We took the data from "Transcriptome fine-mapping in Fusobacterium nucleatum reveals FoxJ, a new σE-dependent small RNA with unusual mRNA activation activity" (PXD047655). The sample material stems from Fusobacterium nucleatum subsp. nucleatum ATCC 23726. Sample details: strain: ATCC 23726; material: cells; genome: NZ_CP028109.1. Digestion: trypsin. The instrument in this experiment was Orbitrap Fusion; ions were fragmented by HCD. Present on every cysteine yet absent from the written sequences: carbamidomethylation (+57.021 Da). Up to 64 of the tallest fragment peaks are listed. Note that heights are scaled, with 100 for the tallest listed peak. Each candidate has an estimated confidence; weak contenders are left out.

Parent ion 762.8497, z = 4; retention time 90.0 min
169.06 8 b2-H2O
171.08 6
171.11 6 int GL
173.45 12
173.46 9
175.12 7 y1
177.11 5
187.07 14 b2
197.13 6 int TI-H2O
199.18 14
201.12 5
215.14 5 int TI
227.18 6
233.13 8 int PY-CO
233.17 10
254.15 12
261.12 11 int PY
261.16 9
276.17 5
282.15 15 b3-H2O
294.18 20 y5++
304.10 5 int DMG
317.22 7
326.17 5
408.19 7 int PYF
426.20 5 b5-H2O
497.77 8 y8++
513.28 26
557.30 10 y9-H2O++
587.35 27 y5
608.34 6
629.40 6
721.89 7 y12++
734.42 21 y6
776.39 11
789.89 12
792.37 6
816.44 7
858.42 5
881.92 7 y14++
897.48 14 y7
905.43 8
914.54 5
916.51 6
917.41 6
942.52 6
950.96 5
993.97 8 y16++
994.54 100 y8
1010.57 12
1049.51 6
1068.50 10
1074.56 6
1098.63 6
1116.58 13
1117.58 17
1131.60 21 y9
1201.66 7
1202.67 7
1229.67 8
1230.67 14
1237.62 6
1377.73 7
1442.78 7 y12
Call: EGLGSTDMGDVSHCCPTIHPYFPLTTR
Posterior probability: 90%
Theoretical neutral mass: 3047.3576 Da; Error: +4.0 ppm; Bonds covered: 10 of 26; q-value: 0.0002; Observed mass: 3047.370 Da